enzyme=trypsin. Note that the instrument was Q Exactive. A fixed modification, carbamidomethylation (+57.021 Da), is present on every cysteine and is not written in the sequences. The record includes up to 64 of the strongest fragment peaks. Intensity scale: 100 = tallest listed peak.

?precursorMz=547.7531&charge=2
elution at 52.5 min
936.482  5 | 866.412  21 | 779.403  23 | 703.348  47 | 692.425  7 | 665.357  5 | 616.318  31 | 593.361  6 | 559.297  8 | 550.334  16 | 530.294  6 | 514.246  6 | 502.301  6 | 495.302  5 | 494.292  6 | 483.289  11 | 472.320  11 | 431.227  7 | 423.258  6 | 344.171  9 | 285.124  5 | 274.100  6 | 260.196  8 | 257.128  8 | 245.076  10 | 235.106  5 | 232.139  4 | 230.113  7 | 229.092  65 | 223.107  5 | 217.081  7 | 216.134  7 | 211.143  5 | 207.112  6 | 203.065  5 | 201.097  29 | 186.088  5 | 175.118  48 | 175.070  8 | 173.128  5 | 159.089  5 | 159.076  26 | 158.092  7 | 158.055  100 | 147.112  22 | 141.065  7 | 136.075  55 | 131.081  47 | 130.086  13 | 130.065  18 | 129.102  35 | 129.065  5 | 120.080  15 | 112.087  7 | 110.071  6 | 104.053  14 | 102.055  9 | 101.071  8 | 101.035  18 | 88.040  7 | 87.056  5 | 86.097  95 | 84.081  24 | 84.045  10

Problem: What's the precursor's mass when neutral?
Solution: First m/z − 1.00728, then × 2: 1093.492 Da.

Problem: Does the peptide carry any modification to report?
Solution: Yes, namely carbamylation on the N-terminus.

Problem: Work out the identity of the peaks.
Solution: 101.035 is b1, 101.071 is int. GA-CO, 112.087 is Imm-R-NH3, 129.065 is int. GA, 136.075 is Imm-Y, 158.055 is b2, 158.092 is y1-NH3, 159.089 is Imm-W, 175.118 is y1, 201.097 is a3, 207.112 is int. AY-CO, 229.092 is b3, 235.106 is int. AY, 344.171 is y2-NH3, 559.297 is y4, 616.318 is y5, 703.348 is y6, 866.412 is y7

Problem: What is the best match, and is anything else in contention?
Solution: (+43.01)-GGAYSGPTWR
Confidence: very likely, 85%
Also possible: none found

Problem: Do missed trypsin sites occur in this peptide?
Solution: No missed sites.

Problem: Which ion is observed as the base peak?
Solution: m/z 158.055 is assigned as b2, that is, the first 2 residues (GG), charge 1+.

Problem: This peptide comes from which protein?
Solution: Putative Nitrite oxidoreductase, membrane subunit (NITMOv2_3624, A0A0K2GGE5), residues 256 to 265.